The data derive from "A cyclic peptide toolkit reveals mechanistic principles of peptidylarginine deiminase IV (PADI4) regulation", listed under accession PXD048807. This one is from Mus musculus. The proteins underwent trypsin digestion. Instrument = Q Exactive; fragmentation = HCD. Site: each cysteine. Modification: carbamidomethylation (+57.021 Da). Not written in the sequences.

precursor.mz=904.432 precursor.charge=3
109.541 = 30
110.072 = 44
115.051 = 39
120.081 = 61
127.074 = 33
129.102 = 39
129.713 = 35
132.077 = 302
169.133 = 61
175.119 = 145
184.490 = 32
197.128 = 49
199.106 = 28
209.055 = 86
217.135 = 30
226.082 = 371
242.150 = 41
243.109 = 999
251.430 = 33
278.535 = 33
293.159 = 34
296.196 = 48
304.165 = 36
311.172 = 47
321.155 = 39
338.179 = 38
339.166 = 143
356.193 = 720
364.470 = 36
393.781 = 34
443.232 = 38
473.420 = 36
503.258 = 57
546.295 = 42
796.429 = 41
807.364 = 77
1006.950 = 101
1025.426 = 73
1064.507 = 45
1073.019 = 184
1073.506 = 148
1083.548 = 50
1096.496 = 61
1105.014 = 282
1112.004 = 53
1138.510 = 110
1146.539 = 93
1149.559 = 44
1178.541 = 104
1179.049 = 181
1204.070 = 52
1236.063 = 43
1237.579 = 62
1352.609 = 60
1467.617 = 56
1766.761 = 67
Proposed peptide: NQLFPVVM(+15.99)NGKDDVLW(+31.99)CTELER
Estimated confidence: very likely, 90%
Lower-ranked matches: n/a
Modifications: oxidation on M8 and dioxidation on W16 | Elemental formula: C117H183N31O39S2 | Calculated mass: 2710.2731 Da | Intensity explained: 74% | Backbone bonds with an ion: 13 of 21 | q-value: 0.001 | Neutral mass: 2710.274 Da | Order taken from the database: N1-Q2, P5-V6, V7-K11, C17-T18, E19-L20
Fragment matches: 120.081 F immonium, 169.133 int(PV-CO), 175.119 y1, 197.128 int(PV), 226.082 b2-NH3, 242.150 int(QL), 243.109 b2, 296.196 int(PVV), 304.165 y2, 338.179 b3-H2O, 339.166 b3-NH3, 356.193 b3, 443.232 int(PVVM(+15.99)), 503.258 b4, 546.295 y4, 807.364 y6, 1006.950 y16 2+, 1025.426 y7, 1073.019 y18-CH4SO 2+, 1096.496 y18-NH3 2+, 1105.014 y18 2+, 1138.510 y8, 1146.539 y19-CH4SO 2+, 1178.541 y19 2+, 1179.049 y19 2+ iso1, 1237.579 y9, 1352.609 y10, 1467.617 y11